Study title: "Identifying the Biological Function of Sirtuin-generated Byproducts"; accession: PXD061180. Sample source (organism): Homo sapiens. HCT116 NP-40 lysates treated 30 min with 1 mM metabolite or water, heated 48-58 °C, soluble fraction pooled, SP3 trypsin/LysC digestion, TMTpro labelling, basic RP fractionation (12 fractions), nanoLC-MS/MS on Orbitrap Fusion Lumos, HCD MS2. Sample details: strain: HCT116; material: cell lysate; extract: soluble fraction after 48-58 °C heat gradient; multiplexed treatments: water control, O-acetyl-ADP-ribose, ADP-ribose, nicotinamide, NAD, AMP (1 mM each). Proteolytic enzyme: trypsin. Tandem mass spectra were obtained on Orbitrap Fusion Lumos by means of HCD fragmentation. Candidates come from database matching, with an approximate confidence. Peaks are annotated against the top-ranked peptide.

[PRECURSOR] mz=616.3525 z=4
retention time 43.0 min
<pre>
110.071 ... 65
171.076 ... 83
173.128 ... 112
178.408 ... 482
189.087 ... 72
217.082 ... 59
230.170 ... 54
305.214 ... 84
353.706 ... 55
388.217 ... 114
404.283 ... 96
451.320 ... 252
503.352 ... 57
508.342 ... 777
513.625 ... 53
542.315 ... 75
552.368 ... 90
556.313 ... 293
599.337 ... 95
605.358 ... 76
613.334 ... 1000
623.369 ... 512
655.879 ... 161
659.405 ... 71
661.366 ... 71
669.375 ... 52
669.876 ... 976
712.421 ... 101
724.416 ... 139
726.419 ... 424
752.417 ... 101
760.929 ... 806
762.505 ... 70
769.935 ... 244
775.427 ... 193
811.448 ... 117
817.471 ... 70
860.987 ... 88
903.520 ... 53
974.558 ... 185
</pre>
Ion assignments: {"451.320": "y1 +K[+304.2071]", "508.342": "y2 +G", "623.369": "y3 +D", "724.416": "y4 +T", "811.448": "y5 +S", "404.283": "b1 +[+304.2071]-V", "503.352": "b2 +V", "903.520": "b6", "974.558": "b7 +A", "556.313": "b8++ +H", "613.334": "b9++ +N", "669.876": "b10++ +L", "726.419": "b11++ +I", "769.935": "b12++ +S", "605.358": "y3-H2O", "353.706": "y4-H2O++", "661.366": "b10-NH3++", "760.929": "b12-H2O++", "817.471": "b13-H2O++", "860.987": "b14-H2O++", "171.076": "internal ST-H2O", "189.087": "internal ST", "217.082": "internal TD", "110.071": "imm(H)", "305.214": "whole tag"}
Top candidate: [+304.2071]-VVGTQNAHNLISISTDGK[+304.2071] (confident)
Modifications: a TMTpro tag on the N-terminus and a TMTpro tag on K18
Molecular formula: C94[13C]14H182N26[15N]4O34
Error: +0.9 ppm
Cleavages seen: 14 of 17
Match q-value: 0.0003
Taxon: Homo sapiens